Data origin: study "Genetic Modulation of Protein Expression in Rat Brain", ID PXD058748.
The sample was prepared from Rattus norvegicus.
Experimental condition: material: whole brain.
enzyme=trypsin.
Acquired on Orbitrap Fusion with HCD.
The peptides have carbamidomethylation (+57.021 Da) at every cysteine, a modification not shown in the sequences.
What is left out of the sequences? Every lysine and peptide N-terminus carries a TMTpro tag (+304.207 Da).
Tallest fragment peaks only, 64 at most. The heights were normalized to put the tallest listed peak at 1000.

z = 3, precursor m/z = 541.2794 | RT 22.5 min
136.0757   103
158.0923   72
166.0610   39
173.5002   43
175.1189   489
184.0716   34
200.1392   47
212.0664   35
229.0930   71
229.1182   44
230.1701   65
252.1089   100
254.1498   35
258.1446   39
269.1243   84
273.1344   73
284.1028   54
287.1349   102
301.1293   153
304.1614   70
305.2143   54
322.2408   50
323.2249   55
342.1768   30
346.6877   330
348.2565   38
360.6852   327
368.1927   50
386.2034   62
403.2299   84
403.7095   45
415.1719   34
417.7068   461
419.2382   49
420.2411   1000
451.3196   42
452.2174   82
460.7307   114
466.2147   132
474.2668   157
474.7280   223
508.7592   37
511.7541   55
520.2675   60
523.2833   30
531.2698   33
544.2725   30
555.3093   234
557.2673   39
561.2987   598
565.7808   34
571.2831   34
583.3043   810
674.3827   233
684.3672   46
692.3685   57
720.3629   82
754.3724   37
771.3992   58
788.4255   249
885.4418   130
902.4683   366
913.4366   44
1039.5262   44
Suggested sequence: DYHNNLSAVER, 0.99
Molecular formula: C63[13C]7H109N19[15N]2O23
Theoretical neutral mass: 1620.8181 Da
Explained intensity: 82%
Bond coverage: 10 of 10
Measured neutral mass: 1620.816 Da
Matched peaks:
175.1189	y1
304.1614	y2
403.2299	y3
474.2668	y4
561.2987	y5
674.3827	y6
788.4255	y7
902.4683	y8
1039.5262	y9
520.2675	y9 2+
420.2411	b1
583.3043	b2
720.3629	b3
360.6852	b3 2+
417.7068	b4 2+
474.7280	b5 2+
531.2698	b6 2+
158.0923	y1-NH3
287.1349	y2-NH3
386.2034	y3-NH3
544.2725	y5-NH3
771.3992	y7-NH3
885.4418	y8-NH3
511.7541	y9-NH3 2+
466.2147	b5-NH3 2+
565.7808	b7-H2O 2+
555.3093	a2
692.3685	a3
229.0930	int NN
229.1182	int VE
252.1089	int HN
258.1446	int SAV
273.1344	int YH-CO
301.1293	int YH
342.1768	int NNL
415.1719	int YHN
136.0757	Imm-Y
305.2143	whole tag